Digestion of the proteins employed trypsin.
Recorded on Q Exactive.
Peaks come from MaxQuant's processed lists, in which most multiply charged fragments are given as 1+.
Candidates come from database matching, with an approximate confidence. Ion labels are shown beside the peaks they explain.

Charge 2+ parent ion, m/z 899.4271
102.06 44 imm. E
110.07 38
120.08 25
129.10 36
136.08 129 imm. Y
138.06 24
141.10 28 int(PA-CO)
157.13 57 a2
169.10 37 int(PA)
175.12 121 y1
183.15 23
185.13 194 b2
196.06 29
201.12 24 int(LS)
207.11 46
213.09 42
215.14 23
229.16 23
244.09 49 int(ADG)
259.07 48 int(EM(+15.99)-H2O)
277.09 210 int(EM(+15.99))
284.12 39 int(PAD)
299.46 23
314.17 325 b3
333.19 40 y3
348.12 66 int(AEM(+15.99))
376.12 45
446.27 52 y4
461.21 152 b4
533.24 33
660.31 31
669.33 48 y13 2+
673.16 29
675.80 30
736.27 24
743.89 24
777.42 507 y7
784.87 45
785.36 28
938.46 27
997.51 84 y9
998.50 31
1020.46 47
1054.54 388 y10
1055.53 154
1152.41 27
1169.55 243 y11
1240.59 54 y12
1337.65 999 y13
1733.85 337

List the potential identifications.
LAEM(+15.99)PADGGYPAYLSAR (99%)

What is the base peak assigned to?
The peak at m/z 1337.65 is assigned to y13, which represents the last 13 residues (PADGGYPAYLSAR), charge 1+.

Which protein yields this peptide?
H(+)-transporting two-sector ATPase (Tb04.5E12.370, Q580D6), residues 360 to 376.